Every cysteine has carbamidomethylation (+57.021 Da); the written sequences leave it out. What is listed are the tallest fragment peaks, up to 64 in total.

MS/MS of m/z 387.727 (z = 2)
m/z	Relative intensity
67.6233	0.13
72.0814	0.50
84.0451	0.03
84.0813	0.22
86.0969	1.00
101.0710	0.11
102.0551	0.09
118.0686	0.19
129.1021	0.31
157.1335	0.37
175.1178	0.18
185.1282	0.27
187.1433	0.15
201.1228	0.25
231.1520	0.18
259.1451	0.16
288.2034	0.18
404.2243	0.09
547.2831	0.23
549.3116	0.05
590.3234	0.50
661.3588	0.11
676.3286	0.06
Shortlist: {"LASVTQR": "90%"}
PTMs: none; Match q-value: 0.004; Order not fixed by the main ion series: S3-V4, T5-Q6
Fragment annotation:
  72.0814 imm V
  84.0451 imm Q-NH3
  86.0969 imm L/I
  101.0710 imm Q
  157.1335 a2
  175.1178 y1
  185.1282 b2
  201.1228 internal VT
  404.2243 y3
  590.3234 y5
  661.3588 y6

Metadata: Sampled organism(s): Pseudomonas putida KT2440. Experimental condition: strain: PaW85 (KT2440 isogenic); material: whole cells; genotype: wild type; medium: M9 glucose + casamino acids; time: mid-log phase. Proteolytic enzyme: trypsin. Tandem mass spectra were obtained on LTQ Orbitrap XL.